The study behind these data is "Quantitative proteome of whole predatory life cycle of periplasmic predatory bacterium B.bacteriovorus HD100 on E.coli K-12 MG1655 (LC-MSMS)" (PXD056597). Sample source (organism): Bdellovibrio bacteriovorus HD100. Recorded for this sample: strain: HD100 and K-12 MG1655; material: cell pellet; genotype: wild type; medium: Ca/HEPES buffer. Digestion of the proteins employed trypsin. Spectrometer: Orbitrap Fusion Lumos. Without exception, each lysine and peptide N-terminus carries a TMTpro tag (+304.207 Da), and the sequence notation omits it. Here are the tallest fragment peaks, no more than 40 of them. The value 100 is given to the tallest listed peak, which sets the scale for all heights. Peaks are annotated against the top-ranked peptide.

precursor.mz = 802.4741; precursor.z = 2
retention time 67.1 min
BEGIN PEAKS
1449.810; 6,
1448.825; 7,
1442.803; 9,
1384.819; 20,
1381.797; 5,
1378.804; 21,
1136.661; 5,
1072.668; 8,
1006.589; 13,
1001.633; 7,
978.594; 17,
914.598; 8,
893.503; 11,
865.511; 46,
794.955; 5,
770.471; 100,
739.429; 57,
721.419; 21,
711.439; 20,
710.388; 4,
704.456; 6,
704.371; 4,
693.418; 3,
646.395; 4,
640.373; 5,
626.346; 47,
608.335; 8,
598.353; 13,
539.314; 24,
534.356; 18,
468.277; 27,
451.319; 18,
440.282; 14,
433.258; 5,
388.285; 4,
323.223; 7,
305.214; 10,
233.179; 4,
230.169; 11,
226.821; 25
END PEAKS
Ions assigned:
  451.319 y1
  598.353 y2
  711.439 y3
  865.511 y5
  433.258 y5++
  978.594 y6
  1136.661 y8
  468.277 b1
  539.314 b2
  626.346 b3
  739.429 b4
  893.503 b6
  1006.589 b7
  534.356 y2-CH4SO
  704.456 y4-CH4SO
  914.598 y6-CH4SO
  1001.633 y7-CH4SO
  1072.668 y8-CH4SO
  608.335 b3-H2O
  721.419 b4-H2O
  440.282 a1
  770.471 precursor-CH4SO++
  305.214 tag ion
Best match: YASLPGIM(ox)K [0.99]
PTMs: oxidation on M8
Formula: C61[13C]14H124N12[15N]4O19S
Precursor mass error: +2.2 ppm
Share of listed intensity explained: 78%
Cleavages seen: 7 of 8
Protein: Electron transfer flavoprotein subunit beta (etfB, Q6MRQ2)
Species: Bdellovibrio bacteriovorus
Residues the ladder does not order: P5-G6